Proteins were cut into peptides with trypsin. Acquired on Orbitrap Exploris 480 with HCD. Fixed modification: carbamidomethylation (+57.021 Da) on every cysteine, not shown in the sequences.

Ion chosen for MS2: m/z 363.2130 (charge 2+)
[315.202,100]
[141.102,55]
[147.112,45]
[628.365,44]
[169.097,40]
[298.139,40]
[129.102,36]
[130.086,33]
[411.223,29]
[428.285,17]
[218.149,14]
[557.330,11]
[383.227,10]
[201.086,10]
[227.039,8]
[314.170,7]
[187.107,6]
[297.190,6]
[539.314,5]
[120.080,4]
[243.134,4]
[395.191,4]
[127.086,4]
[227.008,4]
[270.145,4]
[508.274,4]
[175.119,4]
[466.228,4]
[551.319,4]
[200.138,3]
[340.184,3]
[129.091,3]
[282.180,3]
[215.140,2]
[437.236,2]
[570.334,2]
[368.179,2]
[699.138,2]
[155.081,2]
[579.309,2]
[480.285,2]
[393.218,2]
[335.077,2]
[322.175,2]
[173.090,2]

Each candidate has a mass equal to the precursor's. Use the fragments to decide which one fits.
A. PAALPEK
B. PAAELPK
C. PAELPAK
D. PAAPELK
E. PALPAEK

Answer: C

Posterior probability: 99%
Peak assignments:
mz,ion
129.102,y(1)-H2O+
130.086,y(1)-NH3+
141.102,a(2)+
147.112,y(1)+
169.097,b(2)+
173.090,int(AE-CO)
200.138,y(2)-H2O+
201.086,int(AE)
215.140,int(EL-CO)
218.149,y(2)+
243.134,int(EL)
270.145,a(3)+
282.180,int(LPA)
297.190,y(3)-H2O+
298.139,b(3)+
314.170,int(AEL)
315.202,y(3)+
322.175,int(ELP-H2O)
340.184,int(ELP)
383.227,a(4)+
411.223,b(4)+
428.285,y(4)+
508.274,b(5)+
539.314,y(5)-H2O+
551.319,a(6)+
557.330,y(5)+
579.309,b(6)+
628.365,y(6)+